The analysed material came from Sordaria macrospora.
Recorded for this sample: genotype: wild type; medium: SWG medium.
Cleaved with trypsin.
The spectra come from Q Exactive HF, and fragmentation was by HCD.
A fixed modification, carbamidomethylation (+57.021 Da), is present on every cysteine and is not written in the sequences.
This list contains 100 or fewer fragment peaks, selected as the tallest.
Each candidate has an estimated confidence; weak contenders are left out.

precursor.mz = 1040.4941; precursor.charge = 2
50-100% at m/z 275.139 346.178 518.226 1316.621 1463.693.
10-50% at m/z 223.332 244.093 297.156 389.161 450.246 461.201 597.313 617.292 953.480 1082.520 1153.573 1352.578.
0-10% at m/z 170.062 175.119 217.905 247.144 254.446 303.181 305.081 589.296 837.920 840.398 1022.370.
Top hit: (fo)-FVADGVFYAELNEFFQR
Chance of being right: 90%
Elemental formula: C99H134N22O28 | Theoretical neutral mass: 2078.9738 Da | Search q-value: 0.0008 | Source protein: 40S ribosomal protein S3 (SMACR_01921, A0A8S8ZF38) | Location: 14-30
Labelled peaks: 275.14: b2, 1463.69: y11, 518.23: b5, 346.18: b3, 1316.62: y10, 1153.57: y9, 461.20: b4, 617.29: b6, 1082.52: y8, 953.48: y7, 244.09: NE internal, 597.31: y4, 450.25: y3, 247.14: a2, 589.30: a6, 175.12: y1, 303.18: y2, 840.40: y6